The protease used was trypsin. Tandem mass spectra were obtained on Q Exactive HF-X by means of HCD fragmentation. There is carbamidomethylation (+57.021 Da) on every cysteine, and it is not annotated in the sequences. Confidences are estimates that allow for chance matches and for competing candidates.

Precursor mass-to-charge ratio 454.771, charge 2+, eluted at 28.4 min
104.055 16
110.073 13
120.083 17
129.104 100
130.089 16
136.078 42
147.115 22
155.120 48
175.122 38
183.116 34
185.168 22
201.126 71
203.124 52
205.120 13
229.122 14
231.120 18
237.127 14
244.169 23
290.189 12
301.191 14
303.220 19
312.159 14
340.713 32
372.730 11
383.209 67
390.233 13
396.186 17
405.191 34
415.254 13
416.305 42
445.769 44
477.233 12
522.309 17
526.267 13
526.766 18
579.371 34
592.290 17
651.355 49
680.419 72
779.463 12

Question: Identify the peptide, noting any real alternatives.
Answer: EVTYLKR
Assignment confidence: 99%
Other candidates: n/a

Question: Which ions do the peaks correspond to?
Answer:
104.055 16 n/a
110.073 13 n/a
120.083 17 n/a
129.104 100 n/a
130.089 16 n/a
136.078 42 imm(Y)
147.115 22 n/a
155.120 48 n/a
175.122 38 y1
183.116 34 n/a
185.168 22 n/a
201.126 71 a2
203.124 52 n/a
205.120 13 n/a
229.122 14 b2
231.120 18 n/a
237.127 14 n/a
244.169 23 n/a
290.189 12 y4^2
301.191 14 n/a
303.220 19 y2
312.159 14 b3-H2O
340.713 32 y5^2
372.730 11 n/a
383.209 67 n/a
390.233 13 n/a
396.186 17 n/a
405.191 34 n/a
415.254 13 n/a
416.305 42 y3
445.769 44 p-H2O^2
477.233 12 n/a
522.309 17 n/a
526.267 13 n/a
526.766 18 n/a
579.371 34 y4
592.290 17 n/a
651.355 49 n/a
680.419 72 y5
779.463 12 n/a

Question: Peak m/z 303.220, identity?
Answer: Ion: y2. m/z: 303.220. Corresponds to the last 2 residues (KR), charge 1+.

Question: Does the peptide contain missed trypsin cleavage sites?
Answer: 1, after K6.

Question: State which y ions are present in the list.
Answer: y1, y2, y3, y4 and y5.